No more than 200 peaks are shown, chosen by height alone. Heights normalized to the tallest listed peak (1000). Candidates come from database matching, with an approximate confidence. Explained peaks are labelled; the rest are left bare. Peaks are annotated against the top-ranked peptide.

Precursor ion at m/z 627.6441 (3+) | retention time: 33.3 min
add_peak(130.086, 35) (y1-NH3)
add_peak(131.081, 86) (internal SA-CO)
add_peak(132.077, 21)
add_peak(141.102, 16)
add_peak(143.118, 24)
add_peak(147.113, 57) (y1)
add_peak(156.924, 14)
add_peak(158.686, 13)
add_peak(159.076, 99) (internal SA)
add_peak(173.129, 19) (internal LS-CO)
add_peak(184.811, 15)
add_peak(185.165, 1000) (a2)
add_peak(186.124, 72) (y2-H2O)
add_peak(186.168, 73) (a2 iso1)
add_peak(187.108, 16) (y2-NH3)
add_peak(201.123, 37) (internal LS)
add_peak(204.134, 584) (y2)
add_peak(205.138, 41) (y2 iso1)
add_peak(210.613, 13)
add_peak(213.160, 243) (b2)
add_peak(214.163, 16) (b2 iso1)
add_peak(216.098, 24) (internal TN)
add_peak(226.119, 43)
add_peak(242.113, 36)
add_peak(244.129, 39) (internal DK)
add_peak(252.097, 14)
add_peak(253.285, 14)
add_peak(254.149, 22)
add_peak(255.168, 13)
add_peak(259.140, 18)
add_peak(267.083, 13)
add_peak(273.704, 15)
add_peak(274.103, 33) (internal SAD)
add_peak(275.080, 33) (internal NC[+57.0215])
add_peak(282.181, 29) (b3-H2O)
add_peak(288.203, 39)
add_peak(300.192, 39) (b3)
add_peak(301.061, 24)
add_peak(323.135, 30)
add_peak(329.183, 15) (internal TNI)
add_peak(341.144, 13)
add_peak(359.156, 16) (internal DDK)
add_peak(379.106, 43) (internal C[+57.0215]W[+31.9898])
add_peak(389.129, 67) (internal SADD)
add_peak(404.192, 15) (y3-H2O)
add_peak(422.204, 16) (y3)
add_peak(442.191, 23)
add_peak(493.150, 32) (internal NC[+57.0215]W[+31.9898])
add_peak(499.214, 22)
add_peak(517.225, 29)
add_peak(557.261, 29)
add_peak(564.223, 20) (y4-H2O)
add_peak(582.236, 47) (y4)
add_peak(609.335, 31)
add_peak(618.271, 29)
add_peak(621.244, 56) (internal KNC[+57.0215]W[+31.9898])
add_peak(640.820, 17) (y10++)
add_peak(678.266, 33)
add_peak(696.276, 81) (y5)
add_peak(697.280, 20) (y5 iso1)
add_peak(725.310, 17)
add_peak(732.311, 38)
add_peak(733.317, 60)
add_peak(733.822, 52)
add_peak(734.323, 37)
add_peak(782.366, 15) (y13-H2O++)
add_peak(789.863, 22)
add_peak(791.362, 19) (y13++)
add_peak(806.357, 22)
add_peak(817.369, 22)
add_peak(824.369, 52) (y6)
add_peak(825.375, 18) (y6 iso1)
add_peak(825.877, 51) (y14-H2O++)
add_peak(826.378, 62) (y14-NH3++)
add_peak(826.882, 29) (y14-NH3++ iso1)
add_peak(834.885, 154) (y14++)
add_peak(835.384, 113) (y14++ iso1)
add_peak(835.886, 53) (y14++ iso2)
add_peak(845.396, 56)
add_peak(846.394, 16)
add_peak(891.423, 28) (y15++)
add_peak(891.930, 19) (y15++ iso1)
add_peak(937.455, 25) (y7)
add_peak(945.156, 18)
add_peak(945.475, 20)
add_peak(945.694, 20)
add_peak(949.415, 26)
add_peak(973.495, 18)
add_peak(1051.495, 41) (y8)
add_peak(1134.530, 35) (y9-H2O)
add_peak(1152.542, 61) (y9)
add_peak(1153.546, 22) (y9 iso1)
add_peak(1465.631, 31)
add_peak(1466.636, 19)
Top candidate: VLSADDKTNIKNC[+57.0215]W[+31.9898]GK
Confidence in the match: 0.90
Elemental formula: C79H129N23O28S
Theoretical neutral mass: 1879.9098 Da
Explained intensity: 78%
Bond coverage: 13 of 15
Order taken from the database: A4-D6

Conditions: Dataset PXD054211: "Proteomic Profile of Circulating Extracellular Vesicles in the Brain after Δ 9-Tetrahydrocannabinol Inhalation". Species: Rattus norvegicus. Sample conditions: strain: Wistar; material: cerebrospinal fluid extracellular vesicles; extract: size-exclusion EV isolation, RIPA lysis, tryptic digest. Cleavage enzyme: trypsin. The measurements were made on Q Exactive HF-X.